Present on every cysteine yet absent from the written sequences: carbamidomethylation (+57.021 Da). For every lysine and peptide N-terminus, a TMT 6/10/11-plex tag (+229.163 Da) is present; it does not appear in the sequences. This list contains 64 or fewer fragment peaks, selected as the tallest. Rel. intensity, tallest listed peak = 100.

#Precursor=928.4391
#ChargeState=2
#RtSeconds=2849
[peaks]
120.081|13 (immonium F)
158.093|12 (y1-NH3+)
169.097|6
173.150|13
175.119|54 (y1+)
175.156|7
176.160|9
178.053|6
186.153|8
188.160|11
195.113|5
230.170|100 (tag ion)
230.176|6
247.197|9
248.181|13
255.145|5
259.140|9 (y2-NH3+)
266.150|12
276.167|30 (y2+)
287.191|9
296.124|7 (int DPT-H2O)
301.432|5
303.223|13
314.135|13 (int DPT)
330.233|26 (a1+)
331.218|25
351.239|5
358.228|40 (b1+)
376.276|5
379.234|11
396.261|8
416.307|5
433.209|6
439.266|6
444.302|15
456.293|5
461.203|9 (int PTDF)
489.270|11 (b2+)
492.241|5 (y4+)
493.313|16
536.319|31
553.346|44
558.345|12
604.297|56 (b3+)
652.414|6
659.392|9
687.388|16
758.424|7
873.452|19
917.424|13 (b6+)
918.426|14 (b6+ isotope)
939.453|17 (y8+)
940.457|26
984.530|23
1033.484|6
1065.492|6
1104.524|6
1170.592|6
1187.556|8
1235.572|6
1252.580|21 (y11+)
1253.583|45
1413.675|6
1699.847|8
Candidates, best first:
#1 QMDPTDFVNSSETR, secure
PTMs: only the fixed ones | Precursor mass error: +0.8 ppm | Intensity explained: 46% | Bond coverage: 7 of 13 | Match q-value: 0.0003 | Precursor neutral mass: 1854.864 Da | Residues whose order the peaks leave open: P4-D6, F7-S10, S11-E12
Likely also present: TLNEADCATVPPAIR, charge 2, m/z 928.99; its peaks: b2+ 444.302, y4+ 456.293, y5+ 553.346, b3+ 558.345, y6+ 652.414, b4+ 687.388, b5+ 758.424, b6+ 873.452, y9+ 984.530, b7+ 1033.484, b8+ 1104.524, y11+ 1170.592, y13+ 1413.675

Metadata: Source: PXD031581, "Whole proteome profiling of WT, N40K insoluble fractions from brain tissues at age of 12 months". The analysed material came from Mus musculus. The sample: run type: fraction series; material: hippocampus; time: 12 months of age; extract: RIPA-insoluble fraction (8 M urea, 2% SDS); tmt mix: wild type and N40K transgenic; fraction: 32. Proteins were subjected to digestion with trypsin. Instrument used: Q Exactive HF. Fragmentation used: HCD.